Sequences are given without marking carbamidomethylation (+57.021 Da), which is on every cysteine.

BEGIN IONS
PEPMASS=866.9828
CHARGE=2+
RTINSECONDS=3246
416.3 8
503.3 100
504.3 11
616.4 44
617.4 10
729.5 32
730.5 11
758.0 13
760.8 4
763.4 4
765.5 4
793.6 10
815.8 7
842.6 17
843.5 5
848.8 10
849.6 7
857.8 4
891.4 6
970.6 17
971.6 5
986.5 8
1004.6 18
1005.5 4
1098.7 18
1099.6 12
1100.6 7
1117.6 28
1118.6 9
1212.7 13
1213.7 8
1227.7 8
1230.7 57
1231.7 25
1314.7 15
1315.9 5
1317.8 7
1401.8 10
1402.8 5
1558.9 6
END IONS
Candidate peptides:
#1 FALSSEQQLLISQLR (prob. 99%)
Chemical formula: C77H129N21O24 | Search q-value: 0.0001 | Protein: Flagellar associated protein (CHLRE_16g668150v5, A0A2K3CUF3) | Residues: 119-133 | Precursor neutral mass: 1731.951 Da | Order not shown by the fragments: Q13-L14
Assigned peaks:
| m/z | ion |
|---|---|
| 416.3 | y3 |
| 503.3 | y4 |
| 616.4 | y5 |
| 729.5 | y6 |
| 842.6 | y7 |
| 970.6 | y8 |
| 1098.7 | y9 |
| 1227.7 | y10 |
| 1314.7 | y11 |
| 1401.8 | y12 |
| 758.0 | y13(2+) |
| 793.6 | y14(2+) |
| 763.4 | b7 |
| 891.4 | b8 |
| 1004.6 | b9 |
| 1117.6 | b10 |
| 1230.7 | b11 |
| 1317.8 | b12 |
| 1558.9 | b14 |
| 986.5 | b9-18 |
| 1212.7 | b11-18 |
| 504.3 | y4 13C |
| 730.5 | y6 13C |
| 843.5 | y7 13C |
| 971.6 | y8 13C |
| 1005.5 | b9 13C |
| 1118.6 | b10 13C |
| 1231.7 | b11 13C |
| 1315.9 | y11 13C |
| 1402.8 | y12 13C |

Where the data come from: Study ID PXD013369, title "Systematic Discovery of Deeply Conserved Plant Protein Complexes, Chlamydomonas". organism=Chlamydomonas reinhardtii. Conditions of this sample: run type: fraction series; material: whole cells; fraction: 50. enzyme=trypsin. Frag. method: CID. Low-resolution MS/MS; allow 0.5 m/z on fragment masses.